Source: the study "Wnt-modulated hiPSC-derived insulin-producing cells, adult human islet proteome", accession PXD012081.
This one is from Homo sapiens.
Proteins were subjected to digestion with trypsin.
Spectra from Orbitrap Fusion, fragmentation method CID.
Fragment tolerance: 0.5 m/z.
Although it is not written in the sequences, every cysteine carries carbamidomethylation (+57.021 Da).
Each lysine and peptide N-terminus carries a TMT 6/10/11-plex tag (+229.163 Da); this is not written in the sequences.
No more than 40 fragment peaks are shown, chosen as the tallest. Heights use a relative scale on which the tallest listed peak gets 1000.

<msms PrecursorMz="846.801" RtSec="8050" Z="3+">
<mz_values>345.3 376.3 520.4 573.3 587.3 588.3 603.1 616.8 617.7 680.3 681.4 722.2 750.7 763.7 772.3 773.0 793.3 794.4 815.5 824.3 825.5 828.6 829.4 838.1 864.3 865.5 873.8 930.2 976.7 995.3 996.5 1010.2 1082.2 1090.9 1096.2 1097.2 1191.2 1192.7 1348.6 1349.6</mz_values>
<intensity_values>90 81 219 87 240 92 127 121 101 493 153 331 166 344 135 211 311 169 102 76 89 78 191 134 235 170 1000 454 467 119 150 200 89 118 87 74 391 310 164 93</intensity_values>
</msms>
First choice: ELDKSNSPLTMALCGSK (very high, 99%)
Molecular formula: C100[13C]12H191N24[15N]3O34S2
Bonds covered: 11 of 16
Source protein: DNA-directed RNA polymerase III subunit RPC1 (POLR3A, O14802)
Position in protein: 770-786
Species: Homo sapiens
Order not fixed by the main ion series: L2-D3, K4-N6, P8-L9, G15-S16
Peaks accounted for:
873.8	b12^2
680.3	y4
976.7	y14^2
930.2	b13^2
763.7	b10-H2O^2
722.2	b9^2
793.3	y5
587.3	b3
864.3	y6
520.4	y3
1010.2	b14^2
829.4	b11-NH3^2 or b11-H2O^2
794.4	y5 iso1
681.4	y4 iso1
772.3	b10^2
838.1	b11^2
616.8	b7^2
995.3	y7
1090.9	y16^2
588.3	b3 iso1
1082.2	b16^2
573.3	b6^2
376.3	y1